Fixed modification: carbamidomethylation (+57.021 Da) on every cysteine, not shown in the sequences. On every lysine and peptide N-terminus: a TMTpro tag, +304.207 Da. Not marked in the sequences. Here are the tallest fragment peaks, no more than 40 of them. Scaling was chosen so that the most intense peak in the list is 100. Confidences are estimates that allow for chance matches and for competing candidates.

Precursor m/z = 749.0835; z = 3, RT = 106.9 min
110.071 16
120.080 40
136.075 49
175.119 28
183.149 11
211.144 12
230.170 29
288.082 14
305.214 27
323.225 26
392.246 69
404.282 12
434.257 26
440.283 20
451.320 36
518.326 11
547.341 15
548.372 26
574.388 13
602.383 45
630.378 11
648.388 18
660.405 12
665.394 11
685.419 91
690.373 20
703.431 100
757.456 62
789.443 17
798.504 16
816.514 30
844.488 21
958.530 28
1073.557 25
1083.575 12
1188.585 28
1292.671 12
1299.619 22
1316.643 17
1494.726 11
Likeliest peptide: SPLTILQDDNSPGTLTLR
Estimated confidence: 0.99
Mods: only the fixed ones
Molecular formula: C91[13C]7H166N24[15N]2O33
Calculated monoisotopic mass: 2244.2286 Da
Bond coverage: 12 of 17
Source protein: Cell division cycle-associated protein 3 (Cdca3, Q99M54)
Protein positions: 197-214
Taxon: Mus musculus
Residues the ladder does not order: P2-L3, G13-L17
Peak labels:
110.071 16 n/a
120.080 40 n/a
136.075 49 n/a
175.119 28 y1
183.149 11 PL-CO internal
211.144 12 PL internal
230.170 29 n/a
288.082 14 n/a
305.214 27 whole tag
323.225 26 n/a
392.246 69 b1
404.282 12 n/a
434.257 26 n/a
440.283 20 n/a
451.320 36 n/a
518.326 11 n/a
547.341 15 n/a
548.372 26 n/a
574.388 13 a3
602.383 45 b3
630.378 11 n/a
648.388 18 n/a
660.405 12 y6
665.394 11 n/a
685.419 91 b4-H2O
690.373 20 n/a
703.431 100 b4
757.456 62 y7
789.443 17 n/a
798.504 16 b5-H2O
816.514 30 b5
844.488 21 y8
958.530 28 y9
1073.557 25 y10
1083.575 12 n/a
1188.585 28 y11
1292.671 12 n/a
1299.619 22 y12-NH3
1316.643 17 y12
1494.726 11 n/a

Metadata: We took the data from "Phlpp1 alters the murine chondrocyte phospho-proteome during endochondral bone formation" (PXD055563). The biological source of the sample is Mus musculus. Conditions of this sample: material: chondrocytes; extract: total protein (unenriched); fraction: 08. Digestion was done with trypsin. The mass spectrometer was Orbitrap Fusion Lumos.